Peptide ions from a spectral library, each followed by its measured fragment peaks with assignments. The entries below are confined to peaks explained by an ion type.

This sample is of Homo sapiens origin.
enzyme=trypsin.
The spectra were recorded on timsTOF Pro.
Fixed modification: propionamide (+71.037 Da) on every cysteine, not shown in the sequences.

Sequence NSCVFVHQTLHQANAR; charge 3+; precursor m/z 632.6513
BEGIN PEAKS
348.681(2514) y6^2+
360.197(1400) y3
376.129(2452) b3
431.238(5722) y4
510.767(1052) y9-18^2+
519.775(2946) y9^2+
535.248(1157) b9-18^2+
559.297(7768) y5
565.620(1199) y14^3+
588.305(9604) y10^2+
626.646(6103) precursor-18^3+
626.973(2983) precursor-17^3+
629.319(1129) y11-17^2+
637.843(1526) y11^2+
696.353(5331) y6
711.374(9999) y12^2+
760.906(3923) y13^2+
761.407(6430) y13^2+ isotope
847.932(6166) y14^2+
891.452(1387) y15^2+
910.484(7148) y8
1038.540(2328) y9
END PEAKS
Posterior probability: 99%

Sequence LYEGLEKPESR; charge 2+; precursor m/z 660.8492
BEGIN PEAKS
277.159(1653) b2
350.139(1985) internal YEG
378.198(794) a3
458.251(1877) y8^2+
470.236(1341) y4-18
488.250(4421) y4
513.766(880) y9-18^2+
522.771(5995) y9^2+
604.305(3100) y10^2+
616.343(3091) y5
652.339(762) precursor-17^2+
745.384(6503) y6
858.479(633) y7
915.490(9999) y8
1026.508(1299) y9-18
1044.539(3916) y9
END PEAKS
Posterior probability: 99%

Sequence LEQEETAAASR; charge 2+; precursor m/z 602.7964
BEGIN PEAKS
215.142(323) a2
240.099(574) internal EQ-18
258.109(388) internal EQ
262.154(968) y2
316.167(388) y3-17
333.188(2047) y3
369.141(591) internal EQE-18
371.191(1214) b3
387.154(1000) internal EQE
404.228(5400) y4
472.726(6708) y9-18^2+
473.213(659) y9-17^2+
475.263(4729) y5
481.730(1687) y9^2+
537.737(1155) y10-17^2+
546.257(468) y10^2+
558.301(440) y6-18
576.311(8915) y6
611.264(414) b5-18
629.283(522) b5
687.338(442) y7-18
705.351(8940) y7
783.359(436) b7-18
816.393(703) y8-18
834.395(9999) y8
944.438(946) y9-18
945.431(2668) y9-17
962.451(8466) y9
1073.476(583) y10-18
1091.490(1980) y10
END PEAKS
Posterior probability: 99%